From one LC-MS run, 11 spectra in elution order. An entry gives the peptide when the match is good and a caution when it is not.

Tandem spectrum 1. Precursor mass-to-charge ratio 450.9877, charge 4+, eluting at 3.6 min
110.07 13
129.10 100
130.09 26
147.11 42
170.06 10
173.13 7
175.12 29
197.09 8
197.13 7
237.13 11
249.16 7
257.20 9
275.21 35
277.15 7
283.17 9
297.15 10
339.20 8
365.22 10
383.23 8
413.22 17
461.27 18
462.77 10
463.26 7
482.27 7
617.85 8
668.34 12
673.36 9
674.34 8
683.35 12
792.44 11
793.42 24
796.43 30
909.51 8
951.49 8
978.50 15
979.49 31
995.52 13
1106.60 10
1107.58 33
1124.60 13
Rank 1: no confident match

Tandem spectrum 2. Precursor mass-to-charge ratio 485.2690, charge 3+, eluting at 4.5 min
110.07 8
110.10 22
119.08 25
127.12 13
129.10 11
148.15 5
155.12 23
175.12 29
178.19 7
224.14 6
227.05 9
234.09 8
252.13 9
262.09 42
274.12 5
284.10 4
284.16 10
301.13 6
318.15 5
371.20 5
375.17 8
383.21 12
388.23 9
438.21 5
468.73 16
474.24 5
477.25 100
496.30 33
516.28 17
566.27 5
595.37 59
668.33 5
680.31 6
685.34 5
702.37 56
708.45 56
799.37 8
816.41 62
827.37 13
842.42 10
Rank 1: unknown

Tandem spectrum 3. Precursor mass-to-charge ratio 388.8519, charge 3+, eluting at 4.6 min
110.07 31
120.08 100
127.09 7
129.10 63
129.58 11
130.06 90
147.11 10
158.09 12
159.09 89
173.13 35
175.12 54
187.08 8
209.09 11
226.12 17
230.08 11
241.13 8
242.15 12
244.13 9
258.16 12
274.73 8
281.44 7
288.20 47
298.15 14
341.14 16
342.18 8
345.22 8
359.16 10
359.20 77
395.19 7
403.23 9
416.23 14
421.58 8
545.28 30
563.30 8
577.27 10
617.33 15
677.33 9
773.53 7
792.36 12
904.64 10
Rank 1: unknown

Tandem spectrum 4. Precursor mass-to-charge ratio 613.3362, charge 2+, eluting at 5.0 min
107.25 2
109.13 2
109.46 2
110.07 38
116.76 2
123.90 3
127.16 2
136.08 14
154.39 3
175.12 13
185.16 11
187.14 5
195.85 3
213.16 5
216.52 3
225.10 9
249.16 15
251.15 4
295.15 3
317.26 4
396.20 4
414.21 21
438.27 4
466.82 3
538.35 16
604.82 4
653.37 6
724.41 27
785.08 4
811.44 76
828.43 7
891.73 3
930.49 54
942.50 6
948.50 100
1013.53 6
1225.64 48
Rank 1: unidentified

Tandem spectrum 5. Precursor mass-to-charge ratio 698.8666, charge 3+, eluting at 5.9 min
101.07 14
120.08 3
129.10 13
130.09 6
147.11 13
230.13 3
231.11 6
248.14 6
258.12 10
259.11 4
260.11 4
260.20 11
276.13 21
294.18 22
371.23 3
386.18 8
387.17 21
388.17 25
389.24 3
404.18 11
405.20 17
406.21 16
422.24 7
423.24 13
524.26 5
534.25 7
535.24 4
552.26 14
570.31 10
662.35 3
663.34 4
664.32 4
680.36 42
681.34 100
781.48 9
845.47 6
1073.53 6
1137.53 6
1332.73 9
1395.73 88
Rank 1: no reliable match

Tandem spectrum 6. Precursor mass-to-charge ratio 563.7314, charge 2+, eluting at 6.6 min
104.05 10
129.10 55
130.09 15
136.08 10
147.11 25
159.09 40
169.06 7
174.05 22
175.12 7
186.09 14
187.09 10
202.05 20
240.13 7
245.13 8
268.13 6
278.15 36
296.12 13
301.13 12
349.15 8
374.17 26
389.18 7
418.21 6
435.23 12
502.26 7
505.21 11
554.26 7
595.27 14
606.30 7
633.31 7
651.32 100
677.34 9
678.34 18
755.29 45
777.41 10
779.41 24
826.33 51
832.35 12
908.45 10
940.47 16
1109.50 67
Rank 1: unknown

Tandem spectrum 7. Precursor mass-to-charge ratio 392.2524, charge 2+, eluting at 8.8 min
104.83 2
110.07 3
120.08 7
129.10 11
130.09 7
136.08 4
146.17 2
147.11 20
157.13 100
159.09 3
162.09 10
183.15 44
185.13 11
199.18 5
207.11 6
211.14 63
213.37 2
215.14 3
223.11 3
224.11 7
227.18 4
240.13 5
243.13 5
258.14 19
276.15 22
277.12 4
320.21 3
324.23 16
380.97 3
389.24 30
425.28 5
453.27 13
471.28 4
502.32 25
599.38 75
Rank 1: unassigned

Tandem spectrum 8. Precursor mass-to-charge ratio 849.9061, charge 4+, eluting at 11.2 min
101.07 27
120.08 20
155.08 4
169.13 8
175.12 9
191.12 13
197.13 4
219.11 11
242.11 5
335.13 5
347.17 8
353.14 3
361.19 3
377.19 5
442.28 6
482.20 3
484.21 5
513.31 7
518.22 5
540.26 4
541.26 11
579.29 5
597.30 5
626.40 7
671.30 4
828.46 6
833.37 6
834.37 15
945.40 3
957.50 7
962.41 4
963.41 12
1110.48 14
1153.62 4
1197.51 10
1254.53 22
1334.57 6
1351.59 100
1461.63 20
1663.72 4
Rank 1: unknown
Some peaks fit a peptide that may have been co-isolated: SGTHTLPVEQGDMQGHFSM[Oxidation]SVPVESDIAPVAR (4+), giving y1 175.12, y4 442.28, b5 484.21, y5 513.31, b6 597.30, y6 626.40, y8 828.46, y9 957.50, y11 1153.62

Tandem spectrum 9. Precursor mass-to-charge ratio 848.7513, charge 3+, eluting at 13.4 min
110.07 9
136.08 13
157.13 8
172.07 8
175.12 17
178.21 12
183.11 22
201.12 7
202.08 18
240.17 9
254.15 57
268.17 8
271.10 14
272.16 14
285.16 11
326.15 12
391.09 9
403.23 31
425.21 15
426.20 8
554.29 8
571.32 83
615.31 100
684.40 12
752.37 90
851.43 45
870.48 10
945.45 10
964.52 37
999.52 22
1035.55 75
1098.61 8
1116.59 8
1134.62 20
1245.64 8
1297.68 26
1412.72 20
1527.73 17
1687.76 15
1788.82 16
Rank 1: unidentified

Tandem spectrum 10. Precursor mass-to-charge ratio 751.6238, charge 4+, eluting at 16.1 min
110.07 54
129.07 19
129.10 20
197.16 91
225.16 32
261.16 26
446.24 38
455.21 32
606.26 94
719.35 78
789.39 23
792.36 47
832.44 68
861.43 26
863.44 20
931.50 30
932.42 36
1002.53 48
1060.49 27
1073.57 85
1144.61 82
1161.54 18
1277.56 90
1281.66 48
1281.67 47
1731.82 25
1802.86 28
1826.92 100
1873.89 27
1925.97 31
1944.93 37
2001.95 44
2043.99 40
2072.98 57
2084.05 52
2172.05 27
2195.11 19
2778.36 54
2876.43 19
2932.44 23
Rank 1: unidentified

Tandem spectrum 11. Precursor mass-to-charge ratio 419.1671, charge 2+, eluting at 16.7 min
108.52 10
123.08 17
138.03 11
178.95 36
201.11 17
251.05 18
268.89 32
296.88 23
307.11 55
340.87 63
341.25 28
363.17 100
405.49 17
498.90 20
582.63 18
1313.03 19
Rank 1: not identified

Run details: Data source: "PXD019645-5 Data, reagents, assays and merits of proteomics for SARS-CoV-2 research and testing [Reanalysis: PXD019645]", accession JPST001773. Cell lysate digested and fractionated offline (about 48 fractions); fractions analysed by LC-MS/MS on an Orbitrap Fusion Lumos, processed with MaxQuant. Enzymatic digestion was performed using trypsin. Measurements were performed with Orbitrap Fusion Lumos as the instrument.